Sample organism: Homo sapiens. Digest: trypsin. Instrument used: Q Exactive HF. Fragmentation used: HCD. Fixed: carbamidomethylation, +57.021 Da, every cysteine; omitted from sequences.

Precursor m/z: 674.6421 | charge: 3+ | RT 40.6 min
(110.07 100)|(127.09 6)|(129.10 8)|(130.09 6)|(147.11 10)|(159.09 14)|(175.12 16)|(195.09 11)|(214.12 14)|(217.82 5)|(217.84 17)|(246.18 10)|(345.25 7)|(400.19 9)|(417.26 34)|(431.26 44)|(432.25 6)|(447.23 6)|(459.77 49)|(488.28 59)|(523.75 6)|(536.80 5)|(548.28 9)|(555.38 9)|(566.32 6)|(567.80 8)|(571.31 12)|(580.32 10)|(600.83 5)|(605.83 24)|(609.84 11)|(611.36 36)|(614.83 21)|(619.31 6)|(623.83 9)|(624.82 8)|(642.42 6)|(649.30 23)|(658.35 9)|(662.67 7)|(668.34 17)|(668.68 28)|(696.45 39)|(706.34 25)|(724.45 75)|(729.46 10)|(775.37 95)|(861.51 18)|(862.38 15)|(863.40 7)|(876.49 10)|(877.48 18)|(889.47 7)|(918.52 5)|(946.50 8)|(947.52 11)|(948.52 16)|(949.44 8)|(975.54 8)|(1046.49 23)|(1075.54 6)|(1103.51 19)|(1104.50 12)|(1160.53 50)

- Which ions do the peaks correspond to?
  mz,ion
147.11,y1
246.18,y2
345.25,y3
555.38,y5
642.42,y6
729.46,y7
889.47,y8
946.50,y9
1075.54,y10
129.10,y1-H2O
130.09,y1-NH3
110.07,Imm-H

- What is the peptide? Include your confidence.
  AM[+15.9949]HQSQTM[+15.9949]EGCSSPIVVK
Est. probability: 99%